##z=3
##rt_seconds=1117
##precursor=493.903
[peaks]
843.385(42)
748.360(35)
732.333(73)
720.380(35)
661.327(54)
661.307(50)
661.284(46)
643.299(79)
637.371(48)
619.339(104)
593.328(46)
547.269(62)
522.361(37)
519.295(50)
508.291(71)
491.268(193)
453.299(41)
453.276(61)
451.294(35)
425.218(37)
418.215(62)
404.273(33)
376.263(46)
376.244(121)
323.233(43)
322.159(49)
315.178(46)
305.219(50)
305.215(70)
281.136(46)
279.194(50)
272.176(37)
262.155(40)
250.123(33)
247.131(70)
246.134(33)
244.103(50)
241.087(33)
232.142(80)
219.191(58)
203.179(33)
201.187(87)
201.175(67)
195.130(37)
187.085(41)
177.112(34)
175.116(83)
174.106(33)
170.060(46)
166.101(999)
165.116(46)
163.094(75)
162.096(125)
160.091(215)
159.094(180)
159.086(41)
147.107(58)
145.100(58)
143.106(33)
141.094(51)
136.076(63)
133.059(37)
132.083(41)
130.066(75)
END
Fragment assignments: {"y1": 175.12, "y2": 232.14, "y3": 418.22, "y4": 547.27, "y5": 661.31, "y6": 732.33, "b1": 376.24, "b2": 491.27, "b3": 619.34, "b4": 748.36, "y5-H2O": 643.30, "y7-H2O": 843.39, "a4": 720.38, "imm(W)": 159.09}
Proposed peptide: (+304.21)-ADQEANEWGR
Confidence in the match: 90%
PTMs: an iTRAQ 8-plex tag on the N-terminus
Elemental formula: C55[13C]7H94N19[15N]O22
Calculated monoisotopic mass: 1478.7057 Da
Bonds covered: 9 of 9
Protein match: Serum amyloid A protein (SAA, Q1T772)
Position in protein: 103-112
Precursor neutral mass: 1478.687 Da

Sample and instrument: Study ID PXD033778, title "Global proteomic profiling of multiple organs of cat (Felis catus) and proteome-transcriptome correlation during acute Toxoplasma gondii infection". Source organism: Felis catus. Sample details: time: 7 days post-infection. The digesting enzyme was trypsin. Note that the instrument was TripleTOF 5600.